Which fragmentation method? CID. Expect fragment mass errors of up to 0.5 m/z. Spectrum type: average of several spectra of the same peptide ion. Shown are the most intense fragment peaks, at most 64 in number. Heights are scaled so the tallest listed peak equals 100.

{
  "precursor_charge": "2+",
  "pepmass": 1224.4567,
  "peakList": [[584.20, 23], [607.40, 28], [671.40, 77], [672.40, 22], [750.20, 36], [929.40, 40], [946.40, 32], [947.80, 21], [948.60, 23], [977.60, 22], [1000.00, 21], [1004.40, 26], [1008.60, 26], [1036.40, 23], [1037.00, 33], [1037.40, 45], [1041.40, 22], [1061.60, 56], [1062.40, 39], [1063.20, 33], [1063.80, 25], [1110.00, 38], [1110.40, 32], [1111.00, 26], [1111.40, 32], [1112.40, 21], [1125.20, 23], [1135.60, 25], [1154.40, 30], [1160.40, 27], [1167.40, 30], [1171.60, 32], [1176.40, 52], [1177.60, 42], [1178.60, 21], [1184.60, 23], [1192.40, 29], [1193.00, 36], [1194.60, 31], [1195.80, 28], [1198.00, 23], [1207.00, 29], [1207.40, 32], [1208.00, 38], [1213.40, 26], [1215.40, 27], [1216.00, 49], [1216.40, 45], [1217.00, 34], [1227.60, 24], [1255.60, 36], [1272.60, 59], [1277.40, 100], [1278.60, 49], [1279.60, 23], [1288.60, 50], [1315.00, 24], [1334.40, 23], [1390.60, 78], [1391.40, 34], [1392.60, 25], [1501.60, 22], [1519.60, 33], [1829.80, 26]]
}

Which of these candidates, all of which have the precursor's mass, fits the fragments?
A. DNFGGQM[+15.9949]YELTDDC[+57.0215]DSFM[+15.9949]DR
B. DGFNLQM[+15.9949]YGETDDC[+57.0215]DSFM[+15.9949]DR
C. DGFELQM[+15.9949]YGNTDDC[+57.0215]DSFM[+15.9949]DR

Option A. The matched b and y ions number 15 for A, 9 for B and 11 for C.

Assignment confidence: near certain
Explained peaks: 584.20 y4 | 671.40 y5 | 672.40 y5+i | 929.40 b8 | 946.40 y7 | 1036.40 y17(2+) | 1041.40 b9-NH3 | 1061.60 y8 | 1062.40 y8+i | 1110.00 y18(2+) | 1171.60 b10 | 1176.40 y9 | 1177.60 y9+i | 1215.40 precursor-H2O(2+) | 1272.60 b11 | 1277.40 y10 | 1278.60 y10+i | 1390.60 y11 | 1391.40 y11+i | 1501.60 y12-H2O | 1519.60 y12 | 1829.80 y14